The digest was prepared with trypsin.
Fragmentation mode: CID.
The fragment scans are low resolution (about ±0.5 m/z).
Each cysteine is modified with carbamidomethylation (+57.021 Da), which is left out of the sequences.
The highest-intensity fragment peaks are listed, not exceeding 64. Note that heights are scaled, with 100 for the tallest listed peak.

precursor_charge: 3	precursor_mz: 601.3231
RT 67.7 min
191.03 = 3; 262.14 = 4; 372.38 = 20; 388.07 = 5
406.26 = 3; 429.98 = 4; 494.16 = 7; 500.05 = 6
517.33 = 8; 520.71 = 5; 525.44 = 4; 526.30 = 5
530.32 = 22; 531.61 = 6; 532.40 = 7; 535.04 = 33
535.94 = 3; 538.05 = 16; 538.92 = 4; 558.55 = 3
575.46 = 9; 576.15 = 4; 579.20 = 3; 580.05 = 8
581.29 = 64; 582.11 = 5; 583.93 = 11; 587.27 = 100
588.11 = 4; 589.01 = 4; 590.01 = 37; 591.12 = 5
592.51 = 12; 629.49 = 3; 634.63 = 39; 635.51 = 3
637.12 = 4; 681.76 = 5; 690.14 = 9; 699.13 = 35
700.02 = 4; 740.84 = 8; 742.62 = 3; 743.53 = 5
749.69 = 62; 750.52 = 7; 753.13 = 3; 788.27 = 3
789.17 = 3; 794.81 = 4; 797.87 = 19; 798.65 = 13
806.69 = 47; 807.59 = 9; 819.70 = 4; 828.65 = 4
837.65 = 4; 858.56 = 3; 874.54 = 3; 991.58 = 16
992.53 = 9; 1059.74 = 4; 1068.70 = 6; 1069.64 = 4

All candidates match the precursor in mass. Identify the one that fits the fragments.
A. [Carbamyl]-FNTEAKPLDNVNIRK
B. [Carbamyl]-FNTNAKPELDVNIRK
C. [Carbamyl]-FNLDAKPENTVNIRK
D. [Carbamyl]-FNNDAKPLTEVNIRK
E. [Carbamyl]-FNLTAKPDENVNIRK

Choose A, [Carbamyl]-FNTEAKPLDNVNIRK.

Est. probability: 85%
Fragment ions:
y5 629.49
y6 743.53
y6++ 372.38
y7 858.56
y7++ 429.98
y9 1068.70
y9++ 535.04
y11++ 634.63
y12++ 699.13
y13++ 749.69
y14++ 806.69
y14+++ 538.05
b1 191.03
b3 406.26
b10++ 587.27
b14++ 828.65
y10-H2O++ 590.01
y12-H2O++ 690.14
b4-H2O 517.33
y4 or b9++ 530.32
y14-H2O++ or y14-NH3++ 797.87
y9 iso1 1069.64